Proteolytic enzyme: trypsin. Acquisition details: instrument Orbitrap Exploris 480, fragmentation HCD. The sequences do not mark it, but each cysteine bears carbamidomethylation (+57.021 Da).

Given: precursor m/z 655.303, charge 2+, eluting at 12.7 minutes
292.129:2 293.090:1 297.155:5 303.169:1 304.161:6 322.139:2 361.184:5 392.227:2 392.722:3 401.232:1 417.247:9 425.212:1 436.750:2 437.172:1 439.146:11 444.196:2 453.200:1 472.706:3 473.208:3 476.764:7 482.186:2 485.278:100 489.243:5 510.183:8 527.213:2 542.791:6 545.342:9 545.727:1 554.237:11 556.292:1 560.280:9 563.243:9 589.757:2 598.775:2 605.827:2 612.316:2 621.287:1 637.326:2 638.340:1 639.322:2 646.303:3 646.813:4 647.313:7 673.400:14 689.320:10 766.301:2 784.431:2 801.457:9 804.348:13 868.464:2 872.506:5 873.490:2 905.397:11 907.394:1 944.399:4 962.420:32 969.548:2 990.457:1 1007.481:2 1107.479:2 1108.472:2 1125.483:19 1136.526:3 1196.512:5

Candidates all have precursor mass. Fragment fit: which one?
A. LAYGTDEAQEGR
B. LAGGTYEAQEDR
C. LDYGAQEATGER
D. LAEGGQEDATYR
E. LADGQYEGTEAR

Answer: A
How many b and y ions does each candidate match? 12 for A, 3 for B, 3 for C, 3 for D and 3 for E.

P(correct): 99%
Peak identities: 361.184: y3; 489.243: y4; 560.280: y5; 689.320: y6; 804.348: y7; 905.397: y8; 453.200: y8++; 962.420: y9; 1125.483: y10; 563.243: y10++; 1196.512: y11; 621.287: b6; 444.196: y8-H2O++; 944.399: y9-H2O; 472.706: y9-H2O++; 1107.479: y10-H2O; 554.237: y10-H2O++; 589.757: y11-H2O++; 646.303: precursor-H2O++; 292.129: int. AYG; 322.139: int. YGT; 473.208: y9-H2O++ 13C